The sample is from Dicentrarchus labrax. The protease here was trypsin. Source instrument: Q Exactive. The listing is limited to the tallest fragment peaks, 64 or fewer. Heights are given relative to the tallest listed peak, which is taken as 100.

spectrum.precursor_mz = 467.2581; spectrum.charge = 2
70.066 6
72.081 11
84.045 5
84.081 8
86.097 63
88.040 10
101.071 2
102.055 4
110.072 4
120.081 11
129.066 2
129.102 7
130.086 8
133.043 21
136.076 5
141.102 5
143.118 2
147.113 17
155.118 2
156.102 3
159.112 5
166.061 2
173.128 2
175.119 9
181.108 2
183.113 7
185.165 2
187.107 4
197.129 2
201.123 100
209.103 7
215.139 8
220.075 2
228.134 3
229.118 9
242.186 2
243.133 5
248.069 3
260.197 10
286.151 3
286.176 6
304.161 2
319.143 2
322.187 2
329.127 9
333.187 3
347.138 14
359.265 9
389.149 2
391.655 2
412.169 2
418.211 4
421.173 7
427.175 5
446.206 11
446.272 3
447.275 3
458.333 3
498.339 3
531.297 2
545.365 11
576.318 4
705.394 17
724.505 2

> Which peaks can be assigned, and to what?
y1+ +K = 147.113, y2+ +I = 260.197, y3+ +V = 359.265, y4+ +V = 458.333, y5+ +S = 545.365, y6+ +C(cam) = 705.394, b2+ +DL = 229.118, b3+ +C(cam) = 389.149, y1-H2O+ = 129.102, y1-NH3+ = 130.086, y2-H2O+ = 242.186, a1+ = 88.040, a2+ = 201.123, int. SV-CO = 159.112, int. SV = 187.107, int. C(cam)S-CO = 220.075, int. C(cam)S = 248.069, int. SVV = 286.176, int. C(cam)SV-H2O = 329.127, int. C(cam)SV = 347.138, int. C(cam)SVV = 446.206, immonium V = 72.081, immonium K-NH3 = 84.081, immonium L/I = 86.097, immonium C(cam) = 133.043

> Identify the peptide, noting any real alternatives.
  DLC(cam)SVVIK: 0.99

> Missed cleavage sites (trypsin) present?
Count: 0.

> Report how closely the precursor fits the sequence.
m/z calculated: 467.2573. Resulting error: +1.7 ppm.